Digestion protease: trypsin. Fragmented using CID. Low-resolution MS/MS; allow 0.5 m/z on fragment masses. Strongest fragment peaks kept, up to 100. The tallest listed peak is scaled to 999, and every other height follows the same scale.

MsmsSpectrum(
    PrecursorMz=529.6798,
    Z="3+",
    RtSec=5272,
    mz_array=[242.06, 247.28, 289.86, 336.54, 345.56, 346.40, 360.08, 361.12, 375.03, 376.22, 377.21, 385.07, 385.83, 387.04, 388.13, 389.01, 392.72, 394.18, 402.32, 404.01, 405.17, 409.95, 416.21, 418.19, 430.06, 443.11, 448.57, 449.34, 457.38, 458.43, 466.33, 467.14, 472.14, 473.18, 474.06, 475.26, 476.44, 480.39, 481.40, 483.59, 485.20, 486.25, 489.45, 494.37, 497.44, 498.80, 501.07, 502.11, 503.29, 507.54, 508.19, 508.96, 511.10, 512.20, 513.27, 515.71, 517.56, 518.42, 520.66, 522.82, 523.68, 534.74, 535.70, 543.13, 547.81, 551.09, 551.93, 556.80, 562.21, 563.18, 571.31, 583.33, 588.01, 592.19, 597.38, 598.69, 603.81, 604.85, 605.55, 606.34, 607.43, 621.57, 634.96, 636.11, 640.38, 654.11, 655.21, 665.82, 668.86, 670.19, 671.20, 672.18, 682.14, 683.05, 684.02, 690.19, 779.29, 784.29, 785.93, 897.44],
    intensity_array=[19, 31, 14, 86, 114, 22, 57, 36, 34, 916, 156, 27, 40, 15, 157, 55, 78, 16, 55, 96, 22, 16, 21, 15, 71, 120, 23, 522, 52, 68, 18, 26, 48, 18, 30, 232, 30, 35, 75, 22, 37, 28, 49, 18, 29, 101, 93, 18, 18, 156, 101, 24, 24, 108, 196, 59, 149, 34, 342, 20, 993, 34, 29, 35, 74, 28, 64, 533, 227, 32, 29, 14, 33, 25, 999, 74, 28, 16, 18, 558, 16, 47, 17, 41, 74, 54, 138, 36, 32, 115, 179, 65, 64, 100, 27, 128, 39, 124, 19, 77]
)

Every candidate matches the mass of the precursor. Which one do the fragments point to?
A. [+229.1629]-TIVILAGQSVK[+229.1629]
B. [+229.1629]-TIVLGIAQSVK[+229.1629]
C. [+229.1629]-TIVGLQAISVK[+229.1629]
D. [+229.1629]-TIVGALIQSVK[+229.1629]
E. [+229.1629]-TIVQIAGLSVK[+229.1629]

D, namely [+229.1629]-TIVGALIQSVK[+229.1629]. Matches (b and y ions) = 10 for A, 9 for B, 6 for C, 13 for D and 9 for E.

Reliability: very high, 99%
Ion assignments: y1+ (376.22) | y2+ (475.26) | y3+ (562.21) | y4+ (690.19) | y4++ (345.56) | b3+ (543.13) | b5+ (671.20) | b6+ (784.29) | b7+ (897.44) | b7++ (449.34) | b8++ (513.27) | b9++ (556.80) | b10++ (606.34) | b10-H2O++ (597.38) | parent-H2O+++ (523.68) | y1+ isotope (377.21) | y2+ isotope (476.44) | y3+ isotope (563.18)